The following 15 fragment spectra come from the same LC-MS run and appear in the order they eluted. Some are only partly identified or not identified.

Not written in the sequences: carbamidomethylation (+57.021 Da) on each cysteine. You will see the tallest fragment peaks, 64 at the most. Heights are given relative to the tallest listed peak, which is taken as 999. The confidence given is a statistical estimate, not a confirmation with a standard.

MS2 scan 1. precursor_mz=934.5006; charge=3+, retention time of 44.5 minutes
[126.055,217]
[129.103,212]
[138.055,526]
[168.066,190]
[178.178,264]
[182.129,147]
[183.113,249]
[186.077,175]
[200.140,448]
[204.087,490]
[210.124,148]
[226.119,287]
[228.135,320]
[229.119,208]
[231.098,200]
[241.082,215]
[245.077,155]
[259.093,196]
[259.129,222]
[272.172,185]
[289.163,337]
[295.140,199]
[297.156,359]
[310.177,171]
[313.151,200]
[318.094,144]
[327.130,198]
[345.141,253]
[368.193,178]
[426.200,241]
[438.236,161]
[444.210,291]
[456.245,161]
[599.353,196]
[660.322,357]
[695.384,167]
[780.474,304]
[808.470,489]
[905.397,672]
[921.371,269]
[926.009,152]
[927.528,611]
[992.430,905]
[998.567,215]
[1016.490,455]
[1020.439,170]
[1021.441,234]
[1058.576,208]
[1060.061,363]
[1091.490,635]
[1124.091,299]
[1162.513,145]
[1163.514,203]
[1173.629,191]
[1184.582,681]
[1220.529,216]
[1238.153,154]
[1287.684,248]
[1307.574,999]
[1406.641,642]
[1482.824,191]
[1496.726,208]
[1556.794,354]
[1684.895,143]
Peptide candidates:
1. QVVEVGAPVTHKGDESGLAPTTEVKPR	fairly high, 90%
Precursor error: +2.9 ppm
Measured neutral mass: 2800.480 Da
Annotation: a_2 200.140, b_2-18 210.124, int(GAP) 226.119, b_2 228.135, y_2 272.172, b_3-17 310.177, b_4-18 438.236, b_4 456.245, y_8 927.528, y_9 998.567, y_20^2 1060.061, y_22^2 1124.091, y_23^2 1173.629, y_24^2 1238.153, y_25^2 1287.684, y_15 1556.794, y_16 1684.895

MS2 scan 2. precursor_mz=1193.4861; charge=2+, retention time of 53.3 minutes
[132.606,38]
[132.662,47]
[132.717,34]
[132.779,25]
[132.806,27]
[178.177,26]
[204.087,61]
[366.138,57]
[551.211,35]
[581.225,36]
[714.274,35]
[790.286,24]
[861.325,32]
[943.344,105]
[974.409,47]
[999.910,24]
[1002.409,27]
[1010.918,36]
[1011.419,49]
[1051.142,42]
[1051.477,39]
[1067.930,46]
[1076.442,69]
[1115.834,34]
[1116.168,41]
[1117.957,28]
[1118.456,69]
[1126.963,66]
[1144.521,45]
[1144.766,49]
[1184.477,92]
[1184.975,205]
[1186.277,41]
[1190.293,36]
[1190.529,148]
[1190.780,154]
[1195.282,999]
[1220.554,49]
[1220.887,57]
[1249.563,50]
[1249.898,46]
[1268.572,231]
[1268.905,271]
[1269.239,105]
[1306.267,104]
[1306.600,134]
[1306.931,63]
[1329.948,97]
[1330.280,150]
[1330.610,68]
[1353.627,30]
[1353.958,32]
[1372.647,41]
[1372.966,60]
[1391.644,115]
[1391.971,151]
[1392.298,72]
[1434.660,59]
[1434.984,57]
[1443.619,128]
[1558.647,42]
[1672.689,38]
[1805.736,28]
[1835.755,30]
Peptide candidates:
1. GTNDYYNDPNGNHLTESQMTD	fairly high, 90%
Precursor error: +5.2 ppm
Measured neutral mass: 2384.958 Da
Annotation: b_5 551.211, y_5 581.225, b_6 714.274, b_8 943.344, y_17^2 999.910, b_18-17^2 1002.409, b_18^2 1010.918, b_18^2 isotope 1011.419, b_19-17^2 1067.930, b_19^2 1076.442, b_20-18^2 1117.957, b_20-17^2 1118.456, b_20^2 1126.963, precursor-18^2 1184.477, precursor-17^2 1184.975, y_13 1443.619, y_14 1558.647, y_15 1672.689, b_16 1805.736, y_16 1835.755

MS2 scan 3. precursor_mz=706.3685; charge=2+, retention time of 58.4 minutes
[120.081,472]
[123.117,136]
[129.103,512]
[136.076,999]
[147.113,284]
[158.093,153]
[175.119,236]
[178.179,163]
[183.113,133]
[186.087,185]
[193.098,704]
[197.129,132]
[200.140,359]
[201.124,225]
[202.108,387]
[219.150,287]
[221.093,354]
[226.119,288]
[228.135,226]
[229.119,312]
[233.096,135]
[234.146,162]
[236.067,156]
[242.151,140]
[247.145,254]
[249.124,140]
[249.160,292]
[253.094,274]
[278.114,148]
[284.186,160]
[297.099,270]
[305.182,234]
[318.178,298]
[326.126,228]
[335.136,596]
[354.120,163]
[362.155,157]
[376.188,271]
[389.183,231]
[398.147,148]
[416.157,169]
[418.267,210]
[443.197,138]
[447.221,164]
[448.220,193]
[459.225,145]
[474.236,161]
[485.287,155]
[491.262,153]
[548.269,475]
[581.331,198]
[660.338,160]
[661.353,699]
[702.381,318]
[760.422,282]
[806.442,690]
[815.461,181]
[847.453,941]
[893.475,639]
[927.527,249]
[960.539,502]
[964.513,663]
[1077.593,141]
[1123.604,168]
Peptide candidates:
1. GYNLASPQYLASK	high, 99%
Precursor error: +5.7 ppm
Measured neutral mass: 1410.722 Da
Annotation: y_1-18 129.103, immonium Y 136.076, y_1 147.113, a_2 193.098, b_2 221.093, y_2 234.146, y_3 305.182, b_3 335.136, int(PQY) 389.183, y_4 418.267, b_4 448.220, y_5 581.331, int(PQYLAS) 660.338, y_7 806.442, y_8 893.475, y_9 964.513, y_10 1077.593

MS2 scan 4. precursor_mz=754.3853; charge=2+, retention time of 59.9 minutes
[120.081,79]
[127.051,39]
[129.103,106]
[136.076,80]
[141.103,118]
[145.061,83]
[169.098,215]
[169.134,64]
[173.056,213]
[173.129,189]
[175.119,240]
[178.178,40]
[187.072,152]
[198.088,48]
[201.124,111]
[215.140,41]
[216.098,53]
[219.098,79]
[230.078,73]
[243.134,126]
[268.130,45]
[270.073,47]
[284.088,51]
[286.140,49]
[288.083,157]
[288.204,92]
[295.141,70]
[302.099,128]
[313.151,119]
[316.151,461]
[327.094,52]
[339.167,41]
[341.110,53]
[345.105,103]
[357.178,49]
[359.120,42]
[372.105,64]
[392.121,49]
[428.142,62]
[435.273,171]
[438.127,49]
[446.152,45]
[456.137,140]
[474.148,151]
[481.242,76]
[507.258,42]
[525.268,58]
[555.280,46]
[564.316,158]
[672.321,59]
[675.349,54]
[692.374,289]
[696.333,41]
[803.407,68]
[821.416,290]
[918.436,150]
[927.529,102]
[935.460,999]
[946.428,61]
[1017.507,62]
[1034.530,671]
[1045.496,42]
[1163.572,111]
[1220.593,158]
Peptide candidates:
1. LEIPSQPAPSTAPAE	low, 60%
Measured neutral mass: 1506.756 Da
Annotation: a_2 215.140, y_2 219.098, b_2 243.134, y_3 316.151, y_7 672.321

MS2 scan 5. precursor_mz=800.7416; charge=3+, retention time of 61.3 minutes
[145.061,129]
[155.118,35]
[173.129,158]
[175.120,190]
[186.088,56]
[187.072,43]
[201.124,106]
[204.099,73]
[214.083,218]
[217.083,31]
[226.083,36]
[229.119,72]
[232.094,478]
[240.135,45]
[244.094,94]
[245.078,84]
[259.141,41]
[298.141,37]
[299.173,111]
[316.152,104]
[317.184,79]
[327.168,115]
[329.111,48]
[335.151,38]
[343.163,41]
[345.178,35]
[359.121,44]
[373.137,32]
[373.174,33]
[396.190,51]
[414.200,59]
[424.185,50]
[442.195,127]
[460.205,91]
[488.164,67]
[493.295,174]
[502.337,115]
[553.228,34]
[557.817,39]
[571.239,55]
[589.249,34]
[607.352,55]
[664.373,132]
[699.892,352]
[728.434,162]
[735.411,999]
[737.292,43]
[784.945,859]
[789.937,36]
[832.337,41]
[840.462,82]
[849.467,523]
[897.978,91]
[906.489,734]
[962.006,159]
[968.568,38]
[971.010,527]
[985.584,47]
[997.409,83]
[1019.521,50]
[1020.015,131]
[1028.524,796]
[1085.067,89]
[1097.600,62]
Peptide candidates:
1. SGSLDENEVAANVETRPELITR	high, 99%
Precursor error: +4.2 ppm
Measured neutral mass: 2399.203 Da
Annotation: b_2 145.061, int(SL-28) 173.129, y_1 175.120, int(AN) 186.088, int(SL) 201.124, a_3 204.099, b_3-18 214.083, int(DE-28) 217.083, int(EN-18) 226.083, int(LD) 229.119, b_3 232.094, int(EN) 244.094, int(DE) 245.078, y_2-17 259.141, int(SLD-18) 298.141, int(SLD) 316.152, a_4 317.184, b_4-18 327.168, int(NEV) 343.163, b_4 345.178, int(DEN) 359.121, int(ENE) 373.137, int(GSLD) 373.174, int(NEVA) 414.200, b_5-18 442.195, b_5 460.205, int(DENE) 488.164, y_8^2 493.295, y_4 502.337, y_9^2 557.817, b_6-18 571.239, b_6 589.249, y_10^2 607.352, y_11^2 664.373, y_12^2 699.892, y_6 728.434, y_13^2 735.411, y_14^2 784.945, b_8 832.337, y_15-18^2 840.462, y_15^2 849.467, y_16-17^2 897.978, y_16^2 906.489, y_17-18^2 962.006, y_17^2 971.010, y_8 985.584, y_18-18^2 1019.521, y_18-17^2 1020.015, y_18^2 1028.524, y_19^2 1085.067, y_9-17 1097.600

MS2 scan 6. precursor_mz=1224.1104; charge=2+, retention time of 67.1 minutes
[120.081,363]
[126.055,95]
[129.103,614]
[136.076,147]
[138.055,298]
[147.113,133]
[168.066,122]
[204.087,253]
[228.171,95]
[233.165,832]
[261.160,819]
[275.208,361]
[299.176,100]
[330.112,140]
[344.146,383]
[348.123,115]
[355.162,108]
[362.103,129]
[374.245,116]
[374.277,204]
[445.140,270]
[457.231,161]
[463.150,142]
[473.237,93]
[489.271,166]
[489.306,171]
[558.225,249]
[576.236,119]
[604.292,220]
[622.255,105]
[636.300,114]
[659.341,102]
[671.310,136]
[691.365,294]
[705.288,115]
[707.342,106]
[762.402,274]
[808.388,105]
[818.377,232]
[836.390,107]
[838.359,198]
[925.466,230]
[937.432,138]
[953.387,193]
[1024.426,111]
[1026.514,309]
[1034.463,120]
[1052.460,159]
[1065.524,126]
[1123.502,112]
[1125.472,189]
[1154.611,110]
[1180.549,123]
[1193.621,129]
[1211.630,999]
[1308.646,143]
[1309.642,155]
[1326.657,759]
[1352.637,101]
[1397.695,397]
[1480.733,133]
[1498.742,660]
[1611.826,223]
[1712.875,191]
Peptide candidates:
1. FLLDDMTITAN[+0.9840]GKTYASDDVKK	high, 99%
Precursor error: +5.1 ppm
Measured neutral mass: 2446.206 Da
Annotation: immonium F 120.081, y_1-18 129.103, immonium Y 136.076, y_1 147.113, int(VK) 228.171, a_2 233.165, b_2 261.160, y_2 275.208, int(DMT-18) 330.112, int(LDD) 344.146, int(DMT) 348.123, int(DDM) 362.103, b_3 374.245, y_3 374.277, int(LLDD) 457.231, int(DDMT) 463.150, b_4 489.271, y_4 489.306, y_6 691.365, y_7 762.402, a_7 808.388, b_7-18 818.377, b_7 836.390, y_8 925.466, y_9 1026.514, y_10 1154.611, y_11-18 1193.621, y_11 1211.630, y_12-18 1308.646, y_12-17 1309.642, y_12 1326.657, y_13 1397.695, y_14-18 1480.733, y_14 1498.742, y_15 1611.826, y_16 1712.875

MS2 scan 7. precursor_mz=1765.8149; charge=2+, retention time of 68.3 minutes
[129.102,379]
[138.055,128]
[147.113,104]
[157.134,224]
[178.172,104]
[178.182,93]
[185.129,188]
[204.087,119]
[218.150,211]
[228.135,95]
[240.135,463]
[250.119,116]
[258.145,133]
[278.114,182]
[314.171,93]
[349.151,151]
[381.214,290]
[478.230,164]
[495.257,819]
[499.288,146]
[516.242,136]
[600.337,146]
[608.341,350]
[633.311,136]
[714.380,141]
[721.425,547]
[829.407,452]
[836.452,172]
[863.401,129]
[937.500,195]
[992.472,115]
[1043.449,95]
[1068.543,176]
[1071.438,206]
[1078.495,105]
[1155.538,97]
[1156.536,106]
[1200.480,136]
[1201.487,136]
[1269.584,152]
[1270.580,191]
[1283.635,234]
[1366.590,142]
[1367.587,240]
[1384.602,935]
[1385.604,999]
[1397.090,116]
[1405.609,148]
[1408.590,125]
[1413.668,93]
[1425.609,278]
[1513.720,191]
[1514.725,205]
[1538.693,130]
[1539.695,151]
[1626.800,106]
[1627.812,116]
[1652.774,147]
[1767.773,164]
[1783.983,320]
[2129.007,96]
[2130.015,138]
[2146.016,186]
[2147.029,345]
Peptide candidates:
1. AIEKGTNDYYNDPN[+0.9840]GNHLTESQMTDLINYAK	low, 55%
2. AIEKGTNDYYNDPNGN[+0.9840]HLTESQMTDLINYAK	very low, 35%
3. AIEKGTNDYYNDPNGNHLTESQMTDLINYAK at M+1	very low, 5%
Measured neutral mass: 3529.615 Da
Annotation for the first candidate: y_1-18 129.102, y_1 147.113, a_2 157.134, b_2 185.129, y_2 218.150, int(IN) 228.135, int(EK-18) 240.135, int(YN-28) 250.119, int(EK) 258.145, int(YN) 278.114, b_3 314.171, int(NYA) 349.151, y_3 381.214, y_4-17 478.230, y_4 495.257, b_5 499.288, b_6 600.337, y_5 608.341, b_7 714.380, y_6 721.425, b_8 829.407, y_7 836.452, y_8 937.500, b_9 992.472, y_9 1068.543, b_10 1155.538, b_10 isotope 1156.536, b_11 1269.584, b_11 isotope 1270.580, y_11 1283.635, b_12-18 1366.590, b_12-17 1367.587, b_12 1384.602, b_12 isotope 1385.604, b_25-17^2 1397.090, b_25^2 1405.609, y_13 1513.720, y_13 isotope 1514.725, y_14 1626.800, y_14 isotope 1627.812, y_19-18 2129.007, y_19-18 isotope 2130.015, y_19 2147.029

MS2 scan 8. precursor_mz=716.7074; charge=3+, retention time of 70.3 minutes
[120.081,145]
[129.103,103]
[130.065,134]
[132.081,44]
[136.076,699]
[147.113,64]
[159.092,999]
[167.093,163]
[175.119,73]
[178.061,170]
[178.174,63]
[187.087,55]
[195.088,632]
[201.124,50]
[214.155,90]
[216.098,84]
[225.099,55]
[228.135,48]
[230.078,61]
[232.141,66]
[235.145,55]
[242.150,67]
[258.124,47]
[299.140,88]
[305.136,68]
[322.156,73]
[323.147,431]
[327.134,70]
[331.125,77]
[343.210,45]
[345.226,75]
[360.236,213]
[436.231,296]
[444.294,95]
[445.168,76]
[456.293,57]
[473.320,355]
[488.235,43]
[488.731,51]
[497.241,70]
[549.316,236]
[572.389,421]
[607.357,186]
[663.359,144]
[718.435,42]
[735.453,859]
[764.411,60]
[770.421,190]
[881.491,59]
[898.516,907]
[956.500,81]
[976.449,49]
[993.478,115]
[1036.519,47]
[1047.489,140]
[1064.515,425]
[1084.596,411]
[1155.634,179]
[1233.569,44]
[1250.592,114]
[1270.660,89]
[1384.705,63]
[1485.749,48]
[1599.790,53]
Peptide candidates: not identified
Measured neutral mass: 2147.100 Da

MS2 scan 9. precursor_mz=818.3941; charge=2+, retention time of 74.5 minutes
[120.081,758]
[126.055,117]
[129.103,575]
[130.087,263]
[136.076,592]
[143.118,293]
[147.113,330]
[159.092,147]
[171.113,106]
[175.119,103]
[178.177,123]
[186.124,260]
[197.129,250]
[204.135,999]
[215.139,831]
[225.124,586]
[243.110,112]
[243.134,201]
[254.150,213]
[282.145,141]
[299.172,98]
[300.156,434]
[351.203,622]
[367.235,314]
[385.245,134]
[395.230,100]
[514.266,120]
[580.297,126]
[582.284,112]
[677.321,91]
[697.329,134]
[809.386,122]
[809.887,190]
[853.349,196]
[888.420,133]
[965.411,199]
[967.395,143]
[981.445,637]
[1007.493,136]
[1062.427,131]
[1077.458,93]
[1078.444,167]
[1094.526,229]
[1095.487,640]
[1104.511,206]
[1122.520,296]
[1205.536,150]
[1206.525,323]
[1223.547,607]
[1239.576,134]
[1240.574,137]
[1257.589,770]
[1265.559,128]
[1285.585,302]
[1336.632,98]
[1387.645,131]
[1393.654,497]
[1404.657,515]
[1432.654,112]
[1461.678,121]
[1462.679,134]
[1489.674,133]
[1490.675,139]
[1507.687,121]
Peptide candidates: no confident match
Measured neutral mass: 1634.774 Da

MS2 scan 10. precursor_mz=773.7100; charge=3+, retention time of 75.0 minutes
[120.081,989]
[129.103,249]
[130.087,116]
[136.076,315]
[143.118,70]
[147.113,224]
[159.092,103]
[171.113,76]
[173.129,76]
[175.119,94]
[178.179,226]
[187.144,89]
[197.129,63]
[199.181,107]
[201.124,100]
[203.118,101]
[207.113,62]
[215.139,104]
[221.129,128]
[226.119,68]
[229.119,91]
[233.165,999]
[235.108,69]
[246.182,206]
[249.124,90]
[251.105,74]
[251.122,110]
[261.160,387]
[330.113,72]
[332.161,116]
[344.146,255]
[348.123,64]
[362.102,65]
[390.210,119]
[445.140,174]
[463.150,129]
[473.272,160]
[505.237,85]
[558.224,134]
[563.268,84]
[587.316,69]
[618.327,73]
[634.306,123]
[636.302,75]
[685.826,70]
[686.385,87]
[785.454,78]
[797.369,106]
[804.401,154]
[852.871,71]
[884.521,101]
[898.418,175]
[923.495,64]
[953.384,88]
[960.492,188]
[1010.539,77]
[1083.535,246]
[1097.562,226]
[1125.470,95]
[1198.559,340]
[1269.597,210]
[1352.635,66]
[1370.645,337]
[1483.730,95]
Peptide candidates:
1. FLLDDMTITAN[+0.9840]GKTYASDDVK	high, 99%
Precursor error: +4.0 ppm
Measured neutral mass: 2318.108 Da
Annotation: immonium F 120.081, y_1-18 129.103, y_1-17 130.087, immonium Y 136.076, y_1 147.113, int(TI-28) 187.144, int(TI-18) 197.129, int(LD-28) 201.124, int(YA-28) 207.113, int(TI) 215.139, int(LD) 229.119, a_2 233.165, int(YA) 235.108, y_2 246.182, b_2 261.160, int(DMT-18) 330.113, int(LDD) 344.146, int(DMT) 348.123, int(DDM) 362.102, int(DDMT) 463.150, y_5 563.268, y_6 634.306, y_13^2 685.826, y_7 797.369, y_8 898.418, y_10 1083.535, y_11 1198.559, y_12 1269.597, y_13-18 1352.635, y_13 1370.645, y_14 1483.730

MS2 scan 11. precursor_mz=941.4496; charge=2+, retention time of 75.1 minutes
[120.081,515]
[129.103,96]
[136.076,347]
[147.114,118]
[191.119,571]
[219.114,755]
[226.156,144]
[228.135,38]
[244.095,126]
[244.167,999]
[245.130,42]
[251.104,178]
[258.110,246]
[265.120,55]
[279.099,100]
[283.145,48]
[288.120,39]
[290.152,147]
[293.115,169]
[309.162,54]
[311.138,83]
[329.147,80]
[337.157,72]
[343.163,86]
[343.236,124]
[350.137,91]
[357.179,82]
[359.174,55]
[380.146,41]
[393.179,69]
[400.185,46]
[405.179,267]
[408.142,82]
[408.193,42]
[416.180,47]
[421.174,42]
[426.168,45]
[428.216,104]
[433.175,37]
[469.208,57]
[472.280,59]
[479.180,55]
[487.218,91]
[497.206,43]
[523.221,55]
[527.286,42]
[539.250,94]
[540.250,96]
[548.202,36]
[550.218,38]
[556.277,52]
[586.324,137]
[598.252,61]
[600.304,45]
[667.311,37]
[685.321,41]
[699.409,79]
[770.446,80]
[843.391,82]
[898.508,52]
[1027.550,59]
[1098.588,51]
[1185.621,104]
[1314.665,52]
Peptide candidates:
1. FAADYESAEQALNEVPK	high, 99%
Precursor error: +2.9 ppm
Measured neutral mass: 1880.885 Da
Annotation: immonium F 120.081, y_1-18 129.103, immonium Y 136.076, y_1 147.114, a_2 191.119, b_2 219.114, y_2-18 226.156, int(LN) 228.135, int(NE) 244.095, y_2 244.167, int(DY-28) 251.104, int(EQ) 258.110, int(YE-28) 265.120, int(DY) 279.099, int(ESA) 288.120, b_3 290.152, int(YE) 293.115, int(AEQ-18) 311.138, int(AEQ) 329.147, int(NEV) 343.163, y_3 343.236, int(ADY) 350.137, int(LNE) 357.179, int(YES) 380.146, int(AEQA) 400.185, b_4 405.179, int(DYE) 408.142, int(SAEQ) 416.180, int(AADY) 421.174, int(ALNE) 428.216, y_4 472.280, int(ADYE) 479.180, y_5 586.324, y_6 699.409, y_7 770.446, y_8 898.508, y_9 1027.550, y_10 1098.588, y_11 1185.621, y_12 1314.665

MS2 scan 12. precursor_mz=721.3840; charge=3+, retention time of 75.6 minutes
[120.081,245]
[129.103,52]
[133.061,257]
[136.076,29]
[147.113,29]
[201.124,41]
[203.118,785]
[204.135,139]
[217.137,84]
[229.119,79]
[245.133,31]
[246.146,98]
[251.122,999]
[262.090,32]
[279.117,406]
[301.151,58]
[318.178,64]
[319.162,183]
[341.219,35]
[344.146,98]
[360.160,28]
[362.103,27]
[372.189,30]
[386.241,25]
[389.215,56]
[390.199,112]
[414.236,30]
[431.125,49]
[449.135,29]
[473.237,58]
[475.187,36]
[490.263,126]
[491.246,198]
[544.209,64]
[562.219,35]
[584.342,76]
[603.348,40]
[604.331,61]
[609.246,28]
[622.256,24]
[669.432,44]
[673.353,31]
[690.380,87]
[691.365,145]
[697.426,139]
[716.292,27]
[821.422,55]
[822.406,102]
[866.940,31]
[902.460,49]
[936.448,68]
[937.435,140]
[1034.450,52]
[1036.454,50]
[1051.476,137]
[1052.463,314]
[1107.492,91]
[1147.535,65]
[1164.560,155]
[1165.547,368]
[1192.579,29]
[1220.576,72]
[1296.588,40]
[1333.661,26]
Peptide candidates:
1. DKGIGLIPTVNSPGHMDAILN	fairly high, 90%
Precursor error: +4.6 ppm
Measured neutral mass: 2161.130 Da
Annotation: y_1 133.061, y_2-17 229.119, y_2 246.146, b_3 301.151, y_3-18 341.219, a_4 386.241, b_4 414.236, b_6 584.342, a_7 669.432, b_7 697.426, b_17^2 866.940, b_18^2 902.460

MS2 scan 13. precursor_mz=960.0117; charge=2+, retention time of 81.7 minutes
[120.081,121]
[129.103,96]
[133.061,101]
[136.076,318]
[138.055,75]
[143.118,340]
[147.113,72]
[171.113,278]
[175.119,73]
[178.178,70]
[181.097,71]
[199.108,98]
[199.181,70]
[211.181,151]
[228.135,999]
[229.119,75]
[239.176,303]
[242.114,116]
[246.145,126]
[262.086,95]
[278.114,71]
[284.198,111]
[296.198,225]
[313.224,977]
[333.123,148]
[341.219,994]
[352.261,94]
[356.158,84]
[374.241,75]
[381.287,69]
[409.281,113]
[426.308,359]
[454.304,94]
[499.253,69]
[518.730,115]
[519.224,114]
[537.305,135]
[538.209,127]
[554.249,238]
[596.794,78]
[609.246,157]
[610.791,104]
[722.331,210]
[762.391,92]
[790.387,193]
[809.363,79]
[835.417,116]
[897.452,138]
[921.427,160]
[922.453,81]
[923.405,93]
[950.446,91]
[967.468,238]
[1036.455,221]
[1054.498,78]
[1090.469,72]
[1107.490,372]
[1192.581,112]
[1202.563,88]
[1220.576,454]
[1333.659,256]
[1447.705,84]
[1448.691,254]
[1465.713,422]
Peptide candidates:
1. GIGLIPTVNSPGHMDAILN	fairly high, 90%
Precursor error: +5.5 ppm
Measured neutral mass: 1918.009 Da
Annotation: y_1 133.061, a_2 143.118, b_2 171.113, b_3 228.135, y_2-17 229.119, int(SPG) 242.114, y_2 246.145, int(IGL) 284.198, a_4 313.224, b_4 341.219, int(NSPG) 356.158, a_5 426.308, b_5 454.304, int(PTVNS) 499.253, int(PGHMD) 538.209, int(PGHMDA) 609.246, y_9-17 950.446, y_9 967.468, y_10 1054.498, y_14-18 1447.705, y_14-17 1448.691, y_14 1465.713

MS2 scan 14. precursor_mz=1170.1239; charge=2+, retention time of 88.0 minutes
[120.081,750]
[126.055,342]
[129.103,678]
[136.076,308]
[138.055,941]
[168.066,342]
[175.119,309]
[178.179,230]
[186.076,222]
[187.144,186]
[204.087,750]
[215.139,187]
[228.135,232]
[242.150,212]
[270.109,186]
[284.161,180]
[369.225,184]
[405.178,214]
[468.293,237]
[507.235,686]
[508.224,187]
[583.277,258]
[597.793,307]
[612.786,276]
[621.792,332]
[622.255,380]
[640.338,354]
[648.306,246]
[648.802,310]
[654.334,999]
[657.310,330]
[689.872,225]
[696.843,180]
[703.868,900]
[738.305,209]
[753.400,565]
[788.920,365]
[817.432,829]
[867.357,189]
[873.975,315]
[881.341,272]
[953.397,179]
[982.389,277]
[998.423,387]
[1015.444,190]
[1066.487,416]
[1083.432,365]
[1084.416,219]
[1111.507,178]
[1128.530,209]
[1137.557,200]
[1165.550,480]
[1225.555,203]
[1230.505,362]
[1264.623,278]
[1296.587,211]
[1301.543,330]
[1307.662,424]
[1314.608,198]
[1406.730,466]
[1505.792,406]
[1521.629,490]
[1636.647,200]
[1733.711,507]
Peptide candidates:
1. KLPETGTHDSAGLVVAGLMSTLAA	fairly high, 90%
Precursor error: +5.6 ppm
Measured neutral mass: 2338.233 Da
Annotation: int(VAG) 228.135, int(AGL) 242.150, b_12^2 597.793, b_13^2 654.334, b_14^2 703.868, b_15^2 753.400, b_16^2 788.920, b_17^2 817.432, b_18^2 873.975, b_11 1137.557, b_13 1307.662, b_14 1406.730, b_15 1505.792

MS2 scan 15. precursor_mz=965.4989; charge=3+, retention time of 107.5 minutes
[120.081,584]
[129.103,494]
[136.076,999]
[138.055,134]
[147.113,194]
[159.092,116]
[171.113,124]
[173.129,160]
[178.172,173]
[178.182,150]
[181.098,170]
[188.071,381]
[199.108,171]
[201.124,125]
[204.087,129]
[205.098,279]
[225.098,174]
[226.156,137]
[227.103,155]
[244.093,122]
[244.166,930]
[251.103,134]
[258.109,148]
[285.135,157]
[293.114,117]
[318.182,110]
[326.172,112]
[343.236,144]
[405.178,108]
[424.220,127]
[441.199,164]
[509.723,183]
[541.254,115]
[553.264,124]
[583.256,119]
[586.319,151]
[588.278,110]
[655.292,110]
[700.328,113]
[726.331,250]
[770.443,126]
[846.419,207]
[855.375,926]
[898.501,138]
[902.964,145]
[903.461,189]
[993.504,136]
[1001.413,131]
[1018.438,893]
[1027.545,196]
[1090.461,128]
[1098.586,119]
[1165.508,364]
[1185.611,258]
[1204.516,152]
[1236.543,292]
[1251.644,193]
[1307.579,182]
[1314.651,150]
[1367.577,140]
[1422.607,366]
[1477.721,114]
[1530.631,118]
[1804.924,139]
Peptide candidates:
1. TPFNQLASTKYPEVDLPTVGSMLSIW	fairly high, 90%
Precursor error: +6.1 ppm
Measured neutral mass: 2893.475 Da
Annotation: immonium F 120.081, immonium Y 136.076, immonium W 159.092, a_2 171.113, b_2-18 181.098, b_2 199.108, y_1 205.098, y_2 318.182, int(PEV) 326.172, int(PEVD) 441.199, b_5 588.278, b_15^2 846.419, b_16^2 902.964, b_16^2 isotope 903.461, y_9 993.504, b_11 1251.644, b_13 1477.721, b_16 1804.924

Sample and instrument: The enzyme used for digestion was trypsin. Recorded with HCD fragmentation (instrument: Orbitrap Fusion Lumos).